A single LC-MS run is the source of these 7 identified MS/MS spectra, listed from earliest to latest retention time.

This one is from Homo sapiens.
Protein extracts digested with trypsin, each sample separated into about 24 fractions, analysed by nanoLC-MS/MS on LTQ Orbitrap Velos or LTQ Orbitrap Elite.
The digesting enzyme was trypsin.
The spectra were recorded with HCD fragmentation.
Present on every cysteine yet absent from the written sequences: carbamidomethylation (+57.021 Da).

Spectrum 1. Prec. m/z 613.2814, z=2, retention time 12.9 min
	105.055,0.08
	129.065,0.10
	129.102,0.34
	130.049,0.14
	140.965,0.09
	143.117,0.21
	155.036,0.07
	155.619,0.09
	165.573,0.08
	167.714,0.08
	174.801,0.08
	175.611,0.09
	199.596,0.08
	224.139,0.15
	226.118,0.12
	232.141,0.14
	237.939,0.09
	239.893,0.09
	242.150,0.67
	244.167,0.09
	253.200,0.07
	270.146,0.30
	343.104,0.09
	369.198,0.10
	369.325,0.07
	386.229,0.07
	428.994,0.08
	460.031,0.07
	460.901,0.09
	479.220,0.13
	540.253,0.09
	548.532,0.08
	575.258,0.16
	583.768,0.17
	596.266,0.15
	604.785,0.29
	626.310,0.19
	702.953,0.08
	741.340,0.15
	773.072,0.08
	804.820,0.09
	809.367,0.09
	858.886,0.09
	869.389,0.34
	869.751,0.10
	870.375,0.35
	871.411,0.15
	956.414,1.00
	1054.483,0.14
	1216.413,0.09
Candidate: (+42.01)-NLSQDQEHGR [0.99]
Mass error: -0.1 ppm | Intensity explained: 38% | Species: Homo sapiens | Residues whose order the peaks leave open: N1-L2, Q6-E7, G9-R10
Labelled peaks: a1 (129.065) | y2 (232.141) | a2 (242.150) | b2 (270.146) | y3 (369.198) | y5 (626.310) | y6 (741.340) | y7 (869.389) | y8 (956.414)

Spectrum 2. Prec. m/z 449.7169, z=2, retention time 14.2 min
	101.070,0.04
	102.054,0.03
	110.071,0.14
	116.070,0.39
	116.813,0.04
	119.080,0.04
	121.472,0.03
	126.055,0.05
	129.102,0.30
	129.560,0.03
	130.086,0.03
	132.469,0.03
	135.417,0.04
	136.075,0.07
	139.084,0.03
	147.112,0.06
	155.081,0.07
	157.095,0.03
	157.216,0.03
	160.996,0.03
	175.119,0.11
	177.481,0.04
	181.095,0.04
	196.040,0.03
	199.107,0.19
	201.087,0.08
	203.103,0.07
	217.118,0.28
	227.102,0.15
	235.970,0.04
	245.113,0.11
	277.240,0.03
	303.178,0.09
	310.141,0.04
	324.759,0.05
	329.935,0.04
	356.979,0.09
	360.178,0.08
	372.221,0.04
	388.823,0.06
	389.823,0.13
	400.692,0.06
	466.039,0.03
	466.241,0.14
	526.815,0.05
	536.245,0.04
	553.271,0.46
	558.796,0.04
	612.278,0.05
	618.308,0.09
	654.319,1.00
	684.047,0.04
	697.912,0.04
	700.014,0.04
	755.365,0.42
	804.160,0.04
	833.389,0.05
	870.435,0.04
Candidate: (+42.01)-TTTSYQR [0.99]
Mass error: +0.0 ppm | Intensity explained: 57% | Species: Homo sapiens | Residues whose order the peaks leave open: none
Labelled peaks: imm Q (101.070) | a1 (116.070) | imm Y (136.075) | y1 (175.119) | int. TT (203.103) | a2 (217.118) | b2-H2O (227.102) | b2 (245.113) | y2 (303.178) | y3 (466.241) | y4-NH3 (536.245) | y4 (553.271) | y5 (654.319) | y6 (755.365)

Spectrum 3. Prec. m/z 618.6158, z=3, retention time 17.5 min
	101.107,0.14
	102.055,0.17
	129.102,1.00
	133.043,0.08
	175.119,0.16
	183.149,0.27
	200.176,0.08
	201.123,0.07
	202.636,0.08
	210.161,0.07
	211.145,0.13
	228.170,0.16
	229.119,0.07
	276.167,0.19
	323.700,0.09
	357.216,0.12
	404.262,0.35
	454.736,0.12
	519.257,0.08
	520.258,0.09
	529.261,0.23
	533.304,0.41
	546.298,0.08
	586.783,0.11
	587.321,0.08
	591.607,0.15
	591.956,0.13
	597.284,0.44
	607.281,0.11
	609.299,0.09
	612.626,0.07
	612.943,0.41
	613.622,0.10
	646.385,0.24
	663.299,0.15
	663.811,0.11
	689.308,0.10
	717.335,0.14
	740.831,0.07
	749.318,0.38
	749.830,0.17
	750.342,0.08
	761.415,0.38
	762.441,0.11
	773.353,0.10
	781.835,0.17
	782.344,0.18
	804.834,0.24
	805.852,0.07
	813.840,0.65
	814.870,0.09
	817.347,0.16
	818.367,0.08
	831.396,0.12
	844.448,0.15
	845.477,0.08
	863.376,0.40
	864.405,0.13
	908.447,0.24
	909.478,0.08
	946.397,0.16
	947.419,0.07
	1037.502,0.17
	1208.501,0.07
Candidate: KVEGDCQEM(+15.99)DLEKTR [0.99]
Mass error: -2.1 ppm | Intensity explained: 62% | Species: Homo sapiens | Residues whose order the peaks leave open: G4-D5, C6-Q7
Labelled peaks: a1 (101.107) | imm E (102.055) | imm C(cam) (133.043) | y1 (175.119) | a2 (200.176) | int. VE-CO (201.123) | y3^2 (202.636) | b2-H2O (210.161) | b2-NH3 (211.145) | b2 (228.170) | int. VE (229.119) | y2 (276.167) | y5^2 (323.700) | b3 (357.216) | y3 (404.262) | y7^2 (454.736) | y8^2 (519.257) | b5 (529.261) | y4 (533.304) | precursor-CH4SO^3 (597.284) | precursor-NH3^3 (612.943) | y5 (646.385) | y10^2 (663.299) | y12^2 (749.318) | y6 (761.415) | y13-H2O^2 (804.834) | y13^2 (813.840) | b7 (817.347) | y7-CH4SO (844.448) | y14^2 (863.376) | y7 (908.447) | b8 (946.397) | y8 (1037.502)

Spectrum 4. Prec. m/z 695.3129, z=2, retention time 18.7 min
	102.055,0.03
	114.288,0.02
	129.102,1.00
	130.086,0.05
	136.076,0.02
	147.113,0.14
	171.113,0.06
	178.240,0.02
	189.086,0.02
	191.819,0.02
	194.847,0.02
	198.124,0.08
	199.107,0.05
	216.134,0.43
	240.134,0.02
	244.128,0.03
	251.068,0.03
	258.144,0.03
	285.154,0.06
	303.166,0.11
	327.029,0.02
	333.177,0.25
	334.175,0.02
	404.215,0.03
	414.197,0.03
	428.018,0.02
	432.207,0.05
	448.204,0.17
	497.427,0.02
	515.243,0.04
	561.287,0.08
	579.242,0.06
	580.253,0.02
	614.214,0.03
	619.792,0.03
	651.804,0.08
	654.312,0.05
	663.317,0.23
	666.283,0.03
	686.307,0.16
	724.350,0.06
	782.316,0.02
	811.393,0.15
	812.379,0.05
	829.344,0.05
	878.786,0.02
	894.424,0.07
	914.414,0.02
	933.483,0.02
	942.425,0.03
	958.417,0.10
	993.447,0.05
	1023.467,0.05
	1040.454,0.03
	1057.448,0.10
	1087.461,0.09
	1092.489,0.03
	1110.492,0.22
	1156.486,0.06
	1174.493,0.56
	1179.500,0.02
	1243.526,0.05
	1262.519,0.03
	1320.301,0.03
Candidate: SKSEM(+15.99)SYIDGEK [0.99]
Mass error: -1.2 ppm | Intensity explained: 88% | Species: Homo sapiens | Residues whose order the peaks leave open: G10-E11
Labelled peaks: imm E (102.055) | y1-H2O (129.102) | y1-NH3 (130.086) | imm Y (136.076) | y1 (147.113) | b2-H2O (198.124) | b2-NH3 (199.107) | b2 (216.134) | y2-H2O (258.144) | b3-H2O (285.154) | b3 (303.166) | y3 (333.177) | a4 (404.215) | b4-H2O (414.197) | b4 (432.207) | y4 (448.204) | b5-CH4SO (515.243) | y5 (561.287) | b5 (579.242) | y11^2 (651.804) | precursor-CH4SO^2 (663.317) | b6 (666.283) | precursor-H2O^2 (686.307) | y6 (724.350) | y7 (811.393) | b7 (829.344) | y8-CH4SO (894.424) | b8 (942.425) | y8 (958.417) | b9-CH4SO (993.447) | y9-CH4SO (1023.467) | b9 (1057.448) | y9 (1087.461) | y10-CH4SO (1110.492) | y10-H2O (1156.486) | y10 (1174.493) | b11 (1243.526)

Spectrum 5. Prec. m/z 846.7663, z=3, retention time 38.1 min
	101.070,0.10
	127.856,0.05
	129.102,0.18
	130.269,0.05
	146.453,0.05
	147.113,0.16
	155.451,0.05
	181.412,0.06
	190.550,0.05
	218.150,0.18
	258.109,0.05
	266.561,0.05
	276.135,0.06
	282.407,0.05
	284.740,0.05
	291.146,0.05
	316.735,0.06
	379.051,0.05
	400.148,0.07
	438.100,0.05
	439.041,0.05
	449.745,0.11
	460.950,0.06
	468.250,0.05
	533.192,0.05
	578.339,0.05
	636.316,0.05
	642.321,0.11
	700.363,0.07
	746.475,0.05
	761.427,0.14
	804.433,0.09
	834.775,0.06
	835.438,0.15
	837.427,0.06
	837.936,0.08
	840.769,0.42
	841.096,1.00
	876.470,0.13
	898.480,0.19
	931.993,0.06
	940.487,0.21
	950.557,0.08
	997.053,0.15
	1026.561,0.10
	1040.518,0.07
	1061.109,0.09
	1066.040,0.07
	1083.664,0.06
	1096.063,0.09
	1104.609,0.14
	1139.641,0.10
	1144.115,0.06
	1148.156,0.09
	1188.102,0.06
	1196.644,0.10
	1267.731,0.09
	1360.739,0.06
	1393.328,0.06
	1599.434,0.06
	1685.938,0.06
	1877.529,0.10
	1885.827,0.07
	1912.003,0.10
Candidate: QDSSKLQENLQQLQHSTNQLAK [0.90]
Mass error: -2.5 ppm | Intensity explained: 60% | Species: Homo sapiens | Residues whose order the peaks leave open: Q1-S3, S4-K5, E8-Q11, L13-Q14, S16-N18, Q19-L20
Labelled peaks: a1 (101.070) | y1-H2O (129.102) | y1 (147.113) | y2 (218.150) | int. QE (258.109) | b4-H2O (400.148) | y8^2 (449.745) | b11^2 (636.316) | b6-NH3 (642.321) | b12^2 (700.363) | y7 (761.427) | precursor-H2O^3 (840.769) | precursor-NH3^3 (841.096) | y15^2 (876.470) | y8 (898.480) | y16-NH3^2 (931.993) | y16^2 (940.487) | y17^2 (997.053) | b18^2 (1040.518) | y19-NH3^2 (1096.063) | y19^2 (1104.609) | y10 (1139.641) | b21-NH3^2 (1188.102) | y21-H2O^2 (1196.644)

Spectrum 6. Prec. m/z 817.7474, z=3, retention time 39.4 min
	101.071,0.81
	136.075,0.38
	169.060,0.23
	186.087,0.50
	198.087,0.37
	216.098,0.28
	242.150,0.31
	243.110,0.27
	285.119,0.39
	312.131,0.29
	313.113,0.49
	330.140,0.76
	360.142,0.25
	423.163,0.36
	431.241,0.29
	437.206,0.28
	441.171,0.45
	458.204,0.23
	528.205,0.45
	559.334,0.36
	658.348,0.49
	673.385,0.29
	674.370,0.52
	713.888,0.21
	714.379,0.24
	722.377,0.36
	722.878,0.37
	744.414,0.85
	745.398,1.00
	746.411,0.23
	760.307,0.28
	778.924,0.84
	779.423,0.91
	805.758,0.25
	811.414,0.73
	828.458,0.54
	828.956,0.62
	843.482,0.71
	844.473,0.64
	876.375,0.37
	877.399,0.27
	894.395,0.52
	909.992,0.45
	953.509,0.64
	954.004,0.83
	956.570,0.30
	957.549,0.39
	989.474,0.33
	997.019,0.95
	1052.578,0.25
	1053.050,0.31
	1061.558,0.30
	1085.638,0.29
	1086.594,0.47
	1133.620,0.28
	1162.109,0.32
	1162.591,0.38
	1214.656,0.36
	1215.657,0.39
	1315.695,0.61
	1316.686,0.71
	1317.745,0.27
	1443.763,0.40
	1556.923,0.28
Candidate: QGGSQSSYVLQTEELVANKQQR with an M+1 precursor [0.90]
Intensity explained: 70% | Species: Homo sapiens | Residues whose order the peaks leave open: Q1-G2, Q20-R22
Labelled peaks: a1 (101.071) | imm Y (136.075) | b2-NH3 (169.060) | b2 (186.087) | int. SQ-H2O (198.087) | int. SQ (216.098) | int. LQ (242.150) | b3 (243.110) | b4-H2O (312.131) | b4-NH3 (313.113) | b4 (330.140) | int. TEE (360.142) | y3 (431.241) | int. SSYV (437.206) | b5-NH3 (441.171) | b5 (458.204) | b6-NH3 (528.205) | y4 (559.334) | y11^2 (658.348) | y5 (673.385) | y12^2 (722.377) | y12^2+i (722.878) | y6 (744.414) | y13^2 (778.924) | y13^2+i (779.423) | precursor-H2O^3 (811.414) | y14^2 (828.458) | y14^2+i (828.956) | y7 (843.482) | b9-H2O (876.375) | b9 (894.395) | y15^2 (909.992) | y16^2 (953.509) | y16^2+i (954.004) | y8 (956.570) | b10-H2O (989.474) | y17^2 (997.019) | y10 (1214.656) | y10+i (1215.657) | y11 (1315.695) | y12 (1443.763)

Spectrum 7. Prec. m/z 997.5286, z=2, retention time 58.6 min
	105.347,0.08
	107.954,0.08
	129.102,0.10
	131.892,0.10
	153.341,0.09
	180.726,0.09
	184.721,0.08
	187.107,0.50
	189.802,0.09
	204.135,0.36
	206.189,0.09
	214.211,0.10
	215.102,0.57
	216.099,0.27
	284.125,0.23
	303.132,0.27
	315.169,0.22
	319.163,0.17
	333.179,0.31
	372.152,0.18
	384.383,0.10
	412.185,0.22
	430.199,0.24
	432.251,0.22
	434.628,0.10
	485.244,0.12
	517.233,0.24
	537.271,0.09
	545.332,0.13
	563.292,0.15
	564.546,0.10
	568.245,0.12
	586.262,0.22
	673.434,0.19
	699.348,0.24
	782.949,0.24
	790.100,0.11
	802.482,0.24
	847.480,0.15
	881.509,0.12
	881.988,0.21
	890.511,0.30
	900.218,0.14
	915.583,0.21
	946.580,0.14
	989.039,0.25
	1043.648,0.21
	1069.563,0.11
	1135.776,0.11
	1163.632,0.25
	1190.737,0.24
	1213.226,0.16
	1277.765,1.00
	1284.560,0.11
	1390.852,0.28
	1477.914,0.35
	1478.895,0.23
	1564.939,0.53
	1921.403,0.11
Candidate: DVSQSSISFQIEKLVEGK [0.99]
Mass error: +2.9 ppm | Intensity explained: 42% | Species: Homo sapiens | Residues whose order the peaks leave open: D1-V2, S3-Q4, S6-I11, G17-K18
Labelled peaks: a2 (187.107) | y2 (204.135) | b2 (215.102) | b3-H2O (284.125) | int. SQS (303.132) | y3-H2O (315.169) | y3 (333.179) | b4-H2O (412.185) | b4 (430.199) | y4 (432.251) | b5 (517.233) | y5 (545.332) | b6-H2O (586.262) | y6 (673.434) | b7-H2O (699.348) | y14^2 (782.949) | y7 (802.482) | y16-NH3^2 (881.988) | precursor-NH3^2 (989.039)